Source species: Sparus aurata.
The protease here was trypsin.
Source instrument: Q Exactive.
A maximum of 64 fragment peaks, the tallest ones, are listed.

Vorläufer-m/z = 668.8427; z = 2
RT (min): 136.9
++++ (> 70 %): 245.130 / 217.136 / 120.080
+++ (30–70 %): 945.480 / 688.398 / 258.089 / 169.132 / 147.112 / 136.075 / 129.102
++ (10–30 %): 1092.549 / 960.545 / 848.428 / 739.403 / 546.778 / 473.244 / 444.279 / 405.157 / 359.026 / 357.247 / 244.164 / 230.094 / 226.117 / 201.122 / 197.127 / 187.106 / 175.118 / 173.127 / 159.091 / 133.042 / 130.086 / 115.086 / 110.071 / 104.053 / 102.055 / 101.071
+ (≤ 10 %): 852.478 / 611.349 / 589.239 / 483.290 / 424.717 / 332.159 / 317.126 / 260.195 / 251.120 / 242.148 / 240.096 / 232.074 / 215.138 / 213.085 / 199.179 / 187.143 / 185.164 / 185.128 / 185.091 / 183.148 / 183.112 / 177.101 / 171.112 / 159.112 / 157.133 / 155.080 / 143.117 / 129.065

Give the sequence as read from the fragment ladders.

The neutral mass calculated from the precursor m/z 668.8427 and charge 2+ is 1335.671 Da.

y-ion ladder, read starting at the C-terminus, from H2O plus a proton (19.018):
y1 147.112: +128.094 = K
y2 260.195: +113.083 = L/I
y3 357.247: +97.052 = P
y4 444.279: +87.032 = S
y6 688.398: +244.119 = tentatively F + P, or L/I + M, order unknown
y7 848.428: +160.030 = C(+57.02)
y8 945.480: +97.052 = P
y9 1092.549: +147.069 = F
Delta mass, final y ion to intact peptide (MH+): 244.13 = tentatively F + P, or L/I + M, order unknown

The steps fix <244.13>FPC[+57.0215]<244.119>SPLK, where a mass stands for residues that they leave open. L is written for L/I.

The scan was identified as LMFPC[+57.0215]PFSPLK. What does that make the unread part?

LM weighs 244.125, for the gap of 244.13.
PF weighs 244.121, for the gap of 244.119.
The peptide's calculated mass is 1335.672 Da.

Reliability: 99%
Assignments: {"104.053": "immonium M", "120.080": "immonium F", "129.102": "y1-H2O", "130.086": "y1-NH3", "133.042": "immonium C(cam)", "147.112": "y1", "185.091": "int SP", "217.136": "a2", "230.094": "int PC[+57.0215]-CO", "245.130": "b2", "258.089": "int PC[+57.0215]", "260.195": "y2", "332.159": "int PFS", "357.247": "y3", "405.157": "int FPC[+57.0215]", "424.717": "y7(2+)", "444.279": "y4", "473.244": "y8(2+)", "546.778": "y9(2+)", "589.239": "int PC[+57.0215]PFS", "688.398": "y6", "848.428": "y7", "945.480": "y8", "1092.549": "y9"}